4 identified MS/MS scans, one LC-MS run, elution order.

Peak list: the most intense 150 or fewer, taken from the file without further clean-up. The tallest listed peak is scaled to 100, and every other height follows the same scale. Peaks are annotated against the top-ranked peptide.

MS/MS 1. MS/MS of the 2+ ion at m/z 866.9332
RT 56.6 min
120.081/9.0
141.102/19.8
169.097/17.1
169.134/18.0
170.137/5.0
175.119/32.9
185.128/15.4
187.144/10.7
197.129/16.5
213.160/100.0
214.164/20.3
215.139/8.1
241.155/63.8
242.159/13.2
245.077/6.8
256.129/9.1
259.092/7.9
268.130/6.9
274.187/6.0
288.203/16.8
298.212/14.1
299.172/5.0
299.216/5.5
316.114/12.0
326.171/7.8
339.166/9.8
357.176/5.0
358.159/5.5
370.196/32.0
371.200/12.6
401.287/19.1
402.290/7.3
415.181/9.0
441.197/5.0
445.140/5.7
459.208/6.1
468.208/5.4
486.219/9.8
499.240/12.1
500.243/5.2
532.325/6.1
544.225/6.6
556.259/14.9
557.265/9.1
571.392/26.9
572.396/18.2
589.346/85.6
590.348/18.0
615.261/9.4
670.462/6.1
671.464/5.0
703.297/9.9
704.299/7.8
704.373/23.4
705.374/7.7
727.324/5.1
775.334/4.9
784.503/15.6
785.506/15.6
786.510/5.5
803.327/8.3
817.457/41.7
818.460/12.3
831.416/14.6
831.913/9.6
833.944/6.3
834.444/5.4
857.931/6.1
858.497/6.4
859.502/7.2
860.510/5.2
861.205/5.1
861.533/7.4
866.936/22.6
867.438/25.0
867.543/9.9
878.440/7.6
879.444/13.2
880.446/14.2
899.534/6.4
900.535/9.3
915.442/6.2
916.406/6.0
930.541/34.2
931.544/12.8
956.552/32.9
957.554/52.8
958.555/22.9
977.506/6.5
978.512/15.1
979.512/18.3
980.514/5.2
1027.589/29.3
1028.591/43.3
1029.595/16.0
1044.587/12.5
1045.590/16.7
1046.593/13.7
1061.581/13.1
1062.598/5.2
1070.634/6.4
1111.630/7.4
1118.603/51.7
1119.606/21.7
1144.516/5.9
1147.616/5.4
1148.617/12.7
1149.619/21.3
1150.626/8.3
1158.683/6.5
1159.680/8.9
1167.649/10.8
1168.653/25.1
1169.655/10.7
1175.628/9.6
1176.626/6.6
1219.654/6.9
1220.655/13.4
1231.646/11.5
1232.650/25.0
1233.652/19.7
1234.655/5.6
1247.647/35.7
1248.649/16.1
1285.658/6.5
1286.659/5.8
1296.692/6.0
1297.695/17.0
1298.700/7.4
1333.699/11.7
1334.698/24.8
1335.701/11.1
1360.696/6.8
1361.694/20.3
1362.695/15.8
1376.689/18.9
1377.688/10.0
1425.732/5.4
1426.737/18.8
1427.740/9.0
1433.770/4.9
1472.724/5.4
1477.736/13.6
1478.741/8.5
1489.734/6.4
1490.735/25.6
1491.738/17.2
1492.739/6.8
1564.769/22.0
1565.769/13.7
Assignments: 175.12 is y1 +R, 532.33 is y4 +PLF, 589.35 is y5 +G, 704.37 is y6 +D, 817.46 is y7 +L, 930.54 is y8 +I, 1061.58 is y9 +M, 1118.60 is y10 +G, 1247.65 is y11 +E, 1376.69 is y12 +E, 1477.74 is y13 +T, 1564.77 is y14 +S, 831.42 is y15²⁺ +P, 169.10 is b2 +AP, 256.13 is b3 +S, 357.18 is b4 +T, 486.22 is b5 +E, 615.26 is b6 +E, 803.33 is b8 +GM, 916.41 is b9 +I, 1144.52 is b11 +LD, 339.17 is b4-H2O, 468.21 is b5-H2O, 141.10 is a2, 775.33 is a8, 857.93 is precursor-H2O²⁺, 866.94 is precursor²⁺, 316.11 is EEG internal, 415.18 is PSTE internal, 544.23 is PSTEE internal, 120.08 is imm F, 590.35 is y5+i, 705.37 is y6+i, 818.46 is y7+i, 831.91 is y15²⁺+i, 867.44 is precursor²⁺+i, 931.54 is y8+i, 1119.61 is y10+i, 1248.65 is y11+i, 1377.69 is y12+i, 1478.74 is y13+i, 1565.77 is y14+i
Leading candidate: APSTEEGMILDGPLFR 0.99
Bonds covered: 13 of 15

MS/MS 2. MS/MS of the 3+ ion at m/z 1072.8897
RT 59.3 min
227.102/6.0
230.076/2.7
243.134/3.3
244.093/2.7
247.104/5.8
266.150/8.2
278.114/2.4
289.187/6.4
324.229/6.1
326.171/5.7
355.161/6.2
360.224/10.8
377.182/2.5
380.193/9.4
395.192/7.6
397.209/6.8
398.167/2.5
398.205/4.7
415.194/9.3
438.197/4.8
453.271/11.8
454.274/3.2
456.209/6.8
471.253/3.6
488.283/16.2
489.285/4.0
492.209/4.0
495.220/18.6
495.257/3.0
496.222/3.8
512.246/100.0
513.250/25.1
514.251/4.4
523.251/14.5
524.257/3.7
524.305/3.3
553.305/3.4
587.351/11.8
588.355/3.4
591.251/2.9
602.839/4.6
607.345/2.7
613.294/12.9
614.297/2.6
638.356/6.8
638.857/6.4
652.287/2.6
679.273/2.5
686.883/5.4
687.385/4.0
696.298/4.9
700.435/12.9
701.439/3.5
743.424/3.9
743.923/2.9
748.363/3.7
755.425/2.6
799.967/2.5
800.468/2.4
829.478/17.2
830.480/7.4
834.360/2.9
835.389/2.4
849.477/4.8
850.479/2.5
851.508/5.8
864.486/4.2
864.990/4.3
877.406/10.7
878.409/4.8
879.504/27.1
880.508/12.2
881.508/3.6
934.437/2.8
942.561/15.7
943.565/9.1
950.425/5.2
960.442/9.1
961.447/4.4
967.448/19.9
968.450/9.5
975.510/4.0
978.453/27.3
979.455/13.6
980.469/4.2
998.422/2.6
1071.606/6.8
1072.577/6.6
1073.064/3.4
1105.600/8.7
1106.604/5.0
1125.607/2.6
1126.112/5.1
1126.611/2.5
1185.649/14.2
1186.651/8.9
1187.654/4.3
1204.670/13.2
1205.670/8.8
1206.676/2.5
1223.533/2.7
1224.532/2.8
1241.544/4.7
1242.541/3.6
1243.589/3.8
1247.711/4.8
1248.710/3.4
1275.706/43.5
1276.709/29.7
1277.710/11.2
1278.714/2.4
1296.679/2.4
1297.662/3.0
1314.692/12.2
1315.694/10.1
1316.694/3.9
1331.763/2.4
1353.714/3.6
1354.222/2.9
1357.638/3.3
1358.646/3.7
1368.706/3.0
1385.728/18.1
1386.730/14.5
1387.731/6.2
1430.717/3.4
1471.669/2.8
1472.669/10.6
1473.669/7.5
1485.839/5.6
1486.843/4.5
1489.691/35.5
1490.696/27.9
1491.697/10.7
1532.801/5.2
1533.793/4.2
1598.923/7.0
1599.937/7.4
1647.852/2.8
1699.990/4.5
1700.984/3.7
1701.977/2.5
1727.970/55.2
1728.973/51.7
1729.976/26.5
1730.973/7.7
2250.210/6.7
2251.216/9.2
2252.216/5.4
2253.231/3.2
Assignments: 247.10 is y2 +NN, 415.19 is y4 +PA, 512.25 is y5 +P, 613.29 is y6 +T, 967.45 is y10, 1489.69 is y16, 638.36 is b6, 879.50 is b9 +AGI, 1105.60 is b11 +PE, 553.31 is b11²⁺, 1204.67 is b12 +V, 602.84 is b12²⁺, 1275.71 is b13 +A, 686.88 is b14²⁺ +P, 1485.84 is b15 +I, 743.42 is b15²⁺, 1598.92 is b16 +L, 799.97 is b16²⁺, 1727.97 is b17 +E, 864.49 is b17²⁺, 2250.21 is b23, 1125.61 is b23²⁺, 230.08 is y2-NH3, 398.17 is y4-NH3, 495.22 is y5-NH3, 950.43 is y10-NH3, 1471.67 is y16-H2O, 1472.67 is y16-NH3, 851.51 is a9, 1247.71 is a13, 227.10 is PE internal, 243.13 is LE internal, 266.15 is PPA internal, 324.23 is PIL internal, 326.17 is PEV internal, 355.16 is PAEG internal, 380.19 is PPAN internal, 395.19 is EPPA internal, 397.21 is GIPE internal, 453.27 is PILE internal, 456.21 is PGAET internal, 523.25 is PPAEGA internal, 607.35 is PEVAPI internal, 454.27 is PILE internal+i, 496.22 is y5-NH3+i, 513.25 is y5+i, 514.25 is y5+2i, 524.26 is PPAEGA internal+i, 614.30 is y6+i, 687.39 is b14²⁺+i, 743.92 is b15²⁺+i, 800.47 is b16²⁺+i, 864.99 is b17²⁺+i, 880.51 is b9+i, 881.51 is b9+2i, 968.45 is y10+i, 1106.60 is b11+i, 1126.11 is b23²⁺+i, 1126.61 is b23²⁺+2i, 1205.67 is b12+i, 1206.68 is b12+2i, 1248.71 is a13+i, 1276.71 is b13+i, 1277.71 is b13+2i, 1278.71 is b13+3i, 1473.67 is y16-NH3+i, 1486.84 is b15+i, 1490.70 is y16+i, 1491.70 is y16+2i, 1599.94 is b16+i, 1728.97 is b17+i, 1729.98 is b17+2i, 1730.97 is b17+3i, 2251.22 is b23+i, 2252.22 is b23+2i, 2253.23 is b23+3i
Leading candidate: GVLDRPAGIPEVAPILEPPAEGAPGAETPPANN 0.90
Bonds covered: 14 of 32

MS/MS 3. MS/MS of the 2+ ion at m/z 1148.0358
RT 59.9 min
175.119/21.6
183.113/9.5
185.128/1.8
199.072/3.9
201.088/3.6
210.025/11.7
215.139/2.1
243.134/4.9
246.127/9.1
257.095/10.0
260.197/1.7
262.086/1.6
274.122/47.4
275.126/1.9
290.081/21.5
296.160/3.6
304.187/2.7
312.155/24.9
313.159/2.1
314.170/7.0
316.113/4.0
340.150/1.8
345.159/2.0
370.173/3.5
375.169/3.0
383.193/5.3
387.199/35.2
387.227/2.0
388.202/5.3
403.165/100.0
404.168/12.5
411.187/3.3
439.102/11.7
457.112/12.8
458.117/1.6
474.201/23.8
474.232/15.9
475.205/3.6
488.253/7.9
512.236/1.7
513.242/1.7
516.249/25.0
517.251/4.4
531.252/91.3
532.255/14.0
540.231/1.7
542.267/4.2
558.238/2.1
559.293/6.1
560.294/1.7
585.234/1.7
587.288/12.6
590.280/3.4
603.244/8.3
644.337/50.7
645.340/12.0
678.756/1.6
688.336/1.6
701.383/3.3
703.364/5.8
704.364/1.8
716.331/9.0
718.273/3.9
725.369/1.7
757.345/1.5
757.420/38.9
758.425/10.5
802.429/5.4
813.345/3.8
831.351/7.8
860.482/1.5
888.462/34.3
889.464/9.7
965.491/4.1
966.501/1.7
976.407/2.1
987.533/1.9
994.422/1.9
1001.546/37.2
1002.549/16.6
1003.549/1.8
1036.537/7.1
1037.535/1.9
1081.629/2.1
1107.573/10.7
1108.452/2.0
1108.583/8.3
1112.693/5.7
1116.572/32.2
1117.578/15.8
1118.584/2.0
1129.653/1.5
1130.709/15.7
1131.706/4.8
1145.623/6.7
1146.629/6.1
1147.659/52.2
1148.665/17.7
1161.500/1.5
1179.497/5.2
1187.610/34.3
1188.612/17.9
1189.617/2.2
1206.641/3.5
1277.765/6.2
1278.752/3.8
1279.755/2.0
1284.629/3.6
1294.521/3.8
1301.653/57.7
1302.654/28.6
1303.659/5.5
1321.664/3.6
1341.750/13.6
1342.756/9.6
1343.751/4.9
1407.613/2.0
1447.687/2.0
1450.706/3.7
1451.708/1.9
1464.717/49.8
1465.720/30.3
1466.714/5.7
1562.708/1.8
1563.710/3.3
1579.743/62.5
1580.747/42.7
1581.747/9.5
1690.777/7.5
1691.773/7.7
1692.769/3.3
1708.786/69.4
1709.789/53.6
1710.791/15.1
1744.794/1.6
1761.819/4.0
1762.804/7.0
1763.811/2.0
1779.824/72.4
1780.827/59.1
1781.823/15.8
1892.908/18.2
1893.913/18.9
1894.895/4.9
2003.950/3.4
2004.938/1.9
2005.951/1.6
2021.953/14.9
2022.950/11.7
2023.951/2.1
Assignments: 175.12 is y1 +R, 387.20 is y3 +PD, 474.23 is y4 +S, 531.25 is y5 +G, 644.34 is y6 +L, 757.42 is y7 +L, 888.46 is y8 +M, 1001.55 is y9 +L, 1116.57 is y10 +D, 1187.61 is y11 +A, 1301.65 is y12 +N, 1464.72 is y13 +Y, 1579.74 is y14 +D, 1708.79 is y15 +E, 1779.82 is y16 +A, 1892.91 is y17 +L, 2021.95 is y18 +E, 274.12 is b2 +LC(cam), 403.17 is b3 +E, 516.25 is b4 +L, 587.29 is b5 +A, 716.33 is b6 +E, 831.35 is b7 +D, 994.42 is b8 +Y, 1179.50 is b10 +NA, 1294.52 is b11 +D, 1407.61 is b12 +L, 370.17 is y3-NH3, 513.24 is y5-H2O, 1284.63 is y12-NH3, 1447.69 is y13-NH3, 1562.71 is y14-NH3, 1690.78 is y15-H2O, 1761.82 is y16-H2O, 1762.80 is y16-NH3, 2003.95 is y18-H2O, 813.35 is b7-H2O, 976.41 is b8-H2O, 246.13 is a2, 375.17 is a3, 488.25 is a4, 559.29 is a5, 688.34 is a6, 185.13 is LA internal, 201.09 is AE internal, 215.14 is EL-CO internal, 243.13 is EL internal, 262.09 is C(cam)E-CO internal, 290.08 is C(cam)E internal, 296.16 is ELA-H2O internal, 314.17 is ELA internal, 316.11 is AED internal, 474.20 is C(cam)ELA internal, 275.13 is b2+i, 388.20 is y3+i, 404.17 is b3+i, 475.21 is C(cam)ELA internal+i, 517.25 is b4+i, 532.26 is y5+i, 560.29 is a5+i, 645.34 is y6+i, 758.43 is y7+i, 889.46 is y8+i, 1002.55 is y9+i, 1003.55 is y9+2i, 1117.58 is y10+i, 1118.58 is y10+2i, 1188.61 is y11+i, 1189.62 is y11+2i, 1302.65 is y12+i, 1303.66 is y12+2i, 1465.72 is y13+i, 1466.71 is y13+2i, 1580.75 is y14+i, 1581.75 is y14+2i, 1691.77 is y15-H2O+i, 1692.77 is y15-H2O+2i, 1709.79 is y15+i, 1710.79 is y15+2i, 1763.81 is y16-NH3+i, 1780.83 is y16+i, 1781.82 is y16+2i, 1893.91 is y17+i, 2004.94 is y18-H2O+i, 2005.95 is y18-H2O+2i, 2022.95 is y18+i, 2023.95 is y18+2i
Leading candidate: LC(cam)ELAEDYNADLMLLGSPDR 0.99
Bonds covered: 17 of 19

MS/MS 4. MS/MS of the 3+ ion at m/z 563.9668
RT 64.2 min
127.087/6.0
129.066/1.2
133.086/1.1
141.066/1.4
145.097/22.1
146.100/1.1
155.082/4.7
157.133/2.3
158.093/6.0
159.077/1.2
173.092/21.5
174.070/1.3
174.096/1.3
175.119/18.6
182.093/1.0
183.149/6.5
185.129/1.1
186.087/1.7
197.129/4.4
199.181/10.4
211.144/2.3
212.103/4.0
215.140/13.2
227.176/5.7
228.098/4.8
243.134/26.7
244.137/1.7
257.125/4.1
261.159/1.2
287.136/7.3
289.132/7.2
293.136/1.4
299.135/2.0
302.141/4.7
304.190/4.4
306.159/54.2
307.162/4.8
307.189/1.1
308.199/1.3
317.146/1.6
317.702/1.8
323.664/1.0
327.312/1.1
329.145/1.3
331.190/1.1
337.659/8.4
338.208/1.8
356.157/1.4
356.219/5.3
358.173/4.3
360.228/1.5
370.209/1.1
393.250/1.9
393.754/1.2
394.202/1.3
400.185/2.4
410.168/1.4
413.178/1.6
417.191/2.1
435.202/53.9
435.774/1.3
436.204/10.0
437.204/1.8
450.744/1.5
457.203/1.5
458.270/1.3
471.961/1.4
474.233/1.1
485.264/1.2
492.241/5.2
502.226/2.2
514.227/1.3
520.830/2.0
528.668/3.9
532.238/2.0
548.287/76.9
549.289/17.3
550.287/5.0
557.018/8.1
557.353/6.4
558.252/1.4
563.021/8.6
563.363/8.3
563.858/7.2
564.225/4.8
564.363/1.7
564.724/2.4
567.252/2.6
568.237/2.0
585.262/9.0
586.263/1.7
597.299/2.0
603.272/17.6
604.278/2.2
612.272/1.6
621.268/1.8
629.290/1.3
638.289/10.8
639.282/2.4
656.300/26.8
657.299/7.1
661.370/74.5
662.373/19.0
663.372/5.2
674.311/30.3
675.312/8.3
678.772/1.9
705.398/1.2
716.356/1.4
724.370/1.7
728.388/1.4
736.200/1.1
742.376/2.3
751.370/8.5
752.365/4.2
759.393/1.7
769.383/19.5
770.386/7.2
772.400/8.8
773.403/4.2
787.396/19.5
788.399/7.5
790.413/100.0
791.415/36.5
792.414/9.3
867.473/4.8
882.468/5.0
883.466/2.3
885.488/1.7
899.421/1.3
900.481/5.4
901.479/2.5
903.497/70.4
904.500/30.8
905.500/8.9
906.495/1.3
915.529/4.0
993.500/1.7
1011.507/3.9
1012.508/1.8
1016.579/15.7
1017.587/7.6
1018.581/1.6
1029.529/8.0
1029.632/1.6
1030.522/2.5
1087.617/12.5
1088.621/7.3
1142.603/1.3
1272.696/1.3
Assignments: 175.12 is y1 +R, 306.16 is y2 +M, 435.20 is y3 +E, 548.29 is y4 +L, 661.37 is y5 +L, 331.19 is y5²⁺, 790.41 is y6 +E, 903.50 is y7 +L, 1016.58 is y8 +L, 1087.62 is y9 +A, 1272.70 is y11 +GQ, 173.09 is b2 +AT, 317.15 is b4 +GS, 603.27 is b7 +TGQ, 674.31 is b8 +A, 787.40 is b9 +L, 900.48 is b10 +L, 1029.53 is b11 +E, 1142.60 is b12 +L, 158.09 is y1-NH3, 289.13 is y2-NH3, 417.19 is y3-H2O, 772.40 is y6-H2O, 885.49 is y7-H2O, 155.08 is b2-H2O, 212.10 is b3-H2O, 299.14 is b4-H2O, 400.19 is b5-H2O, 457.20 is b6-H2O, 585.26 is b7-H2O, 656.30 is b8-H2O, 769.38 is b9-H2O, 882.47 is b10-H2O, 1011.51 is b11-H2O, 145.10 is a2, 141.07 is TG-H2O internal, 157.13 is AL-CO internal, 159.08 is TG internal, 185.13 is AL internal, 186.09 is GQ internal, 199.18 is LL-CO internal, 215.14 is LE-CO internal, 227.18 is LL internal, 243.13 is LE internal, 257.13 is GQA internal, 287.14 is TGQ internal, 338.21 is LLE-H2O internal, 356.22 is LLE internal, 358.17 is TGQA internal, 370.21 is GQAL internal, 485.26 is ELLE internal, 146.10 is a2+i, 174.10 is b2+i, 244.14 is LE internal+i, 307.16 is y2+i, 436.20 is y3+i, 437.20 is y3+2i, 549.29 is y4+i, 550.29 is y4+2i, 586.26 is b7-H2O+i, 604.28 is b7+i, 657.30 is b8-H2O+i, 662.37 is y5+i, 663.37 is y5+2i, 675.31 is b8+i, 770.39 is b9-H2O+i, 773.40 is y6-H2O+i, 788.40 is b9+i, 791.42 is y6+i, 792.41 is y6+2i, 883.47 is b10-H2O+i, 901.48 is b10+i, 904.50 is y7+i, 905.50 is y7+2i, 1012.51 is b11-H2O+i, 1017.59 is y8+i, 1088.62 is y9+i
Leading candidate: ATGSTGQALLELLEMR 0.99
Bonds covered: 12 of 15

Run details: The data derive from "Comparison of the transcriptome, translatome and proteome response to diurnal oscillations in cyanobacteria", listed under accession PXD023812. The sample originates from Synechocystis sp. PCC 6803 substr. GT-I. The study asks why oscillating transcription under day-night cycles does not translate into oscillating protein levels in cyanobacteria. Synechocystis sp. PCC 6803 was grown in a turbidostat photobioreactor under an artificial sinusoidal day-night light regime and sampled at five diurnal time points in duplicate. The runs are the shotgun proteomics layer of a transcriptome, translatome and proteome comparison. Recorded for this sample: strain: PCC 6803 substrain GT-I; material: cells; medium: BG-11; setting: turbidostat photobioreactor, artificial day-night light regime, 7% CO2. Proteins were digested with trypsin. How were the spectra acquired? On Q Exactive HF, using HCD.